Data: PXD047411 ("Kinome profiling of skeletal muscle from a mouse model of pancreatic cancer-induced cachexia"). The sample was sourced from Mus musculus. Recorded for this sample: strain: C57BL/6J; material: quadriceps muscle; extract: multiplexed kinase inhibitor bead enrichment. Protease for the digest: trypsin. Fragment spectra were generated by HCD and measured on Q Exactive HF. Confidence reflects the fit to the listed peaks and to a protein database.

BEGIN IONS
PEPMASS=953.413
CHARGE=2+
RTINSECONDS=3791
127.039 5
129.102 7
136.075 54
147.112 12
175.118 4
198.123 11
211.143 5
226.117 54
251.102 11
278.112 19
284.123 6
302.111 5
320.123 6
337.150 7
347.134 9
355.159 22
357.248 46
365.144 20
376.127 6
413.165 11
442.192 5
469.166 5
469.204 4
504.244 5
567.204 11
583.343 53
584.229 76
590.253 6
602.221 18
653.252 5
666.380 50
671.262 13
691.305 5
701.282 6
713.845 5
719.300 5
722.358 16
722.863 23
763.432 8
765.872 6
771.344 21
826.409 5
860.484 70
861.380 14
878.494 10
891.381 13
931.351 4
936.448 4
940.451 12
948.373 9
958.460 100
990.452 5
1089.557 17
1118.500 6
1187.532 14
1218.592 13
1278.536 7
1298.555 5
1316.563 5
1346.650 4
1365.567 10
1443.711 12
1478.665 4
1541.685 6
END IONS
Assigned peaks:
y1 +K	147.112
y3 +PL	357.248
y5 +PE	583.343
y8 +PPT[Phospho]	958.460
y11 +GGD	1187.532
y12 +E	1316.563
y14 +PQ	1541.685
y14^2+	771.344
b3 +GGY	278.112
b4 +S	365.144
b6 +PQ	590.253
b7 +E	719.300
b10 +GGD	948.373
y1-H2O	129.102
y6-H3PO4	666.380
y7-H3PO4	763.432
y8-H3PO4	860.484
y8-H2O	940.451
y11-H3PO4	1089.557
y12-H3PO4	1218.592
y12-H2O	1298.555
y13-H3PO4	1346.650
y14-H3PO4	1443.711
y14-H3PO4^2+	722.358
y15-H3PO4^2+	765.872
b4-H2O	347.134
b7-H2O	701.282
a4	337.150
a7	691.305
int PQ-CO	198.123
int PL	211.143
int PQ	226.117
int YS	251.102
int PQE	355.159
int PPT[Phospho]	376.127
int SPQE	442.192
int PQEGG	469.204
int PQEGGD	584.229
int PPT[Phospho]PE	602.221
Y immonium	136.075
y14-H3PO4^2+ 13C	722.863
Putative peptide: GGYSPQEGGDPPT[Phospho]PEPLK (prob. 0.99)
Modifications: phosphorylation on T13 | Calculated monoisotopic mass: 1904.8193 Da | Share of listed intensity explained: 84% | Bonds covered: 8 of 17 | From protein: Caveolae-associated protein 4 (Cavin4, A2AMM0) | Protein positions: 322-339 | Species: Mus musculus | Precursor neutral mass: 1904.811 Da | Stretches of unproven order: G1-Y3, P5-Q6, G8-D10, P11-T13, P14-E15, P16-L17